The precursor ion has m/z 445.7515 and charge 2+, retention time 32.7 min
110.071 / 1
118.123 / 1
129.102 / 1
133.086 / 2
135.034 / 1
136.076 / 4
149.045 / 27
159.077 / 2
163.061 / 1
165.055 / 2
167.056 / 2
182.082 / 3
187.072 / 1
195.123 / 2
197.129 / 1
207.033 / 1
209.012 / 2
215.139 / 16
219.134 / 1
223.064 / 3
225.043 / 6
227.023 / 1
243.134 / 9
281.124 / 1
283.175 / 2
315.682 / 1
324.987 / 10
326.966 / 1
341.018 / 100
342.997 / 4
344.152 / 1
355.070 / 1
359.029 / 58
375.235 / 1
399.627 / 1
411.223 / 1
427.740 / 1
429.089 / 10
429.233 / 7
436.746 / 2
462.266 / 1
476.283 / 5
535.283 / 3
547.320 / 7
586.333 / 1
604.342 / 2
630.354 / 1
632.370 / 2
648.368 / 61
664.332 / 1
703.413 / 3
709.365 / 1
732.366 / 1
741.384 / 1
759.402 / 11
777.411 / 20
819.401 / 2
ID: IETATRSI (confidence 99%)
Chemical formula: C37H67N11O14
Backbone bonds with an ion: 7 of 7
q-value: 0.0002
Precursor neutral mass: 889.488 Da
Assignments:
* 215.139 = a(2)
* 219.134 = y(2)
* 243.134 = b(2)
* 315.682 = y(6)-H2O++
* 375.235 = y(3)
* 436.746 = p-H2O++
* 476.283 = y(4)
* 547.320 = y(5)
* 630.354 = y(6)-H2O
* 648.368 = y(6)
* 741.384 = b(7)-H2O
* 759.402 = b(7)
* 777.411 = y(7)

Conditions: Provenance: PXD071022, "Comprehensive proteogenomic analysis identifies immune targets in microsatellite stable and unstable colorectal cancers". Species of origin: Homo sapiens. The sample: material: primary tumor tissue (large intestine); clinical group: mucinous adenocarcinoma; extract: HLA class I peptides (W6/32 immunoprecipitation). There was no protease digestion in this experiment. Which instrument? Orbitrap Ascend.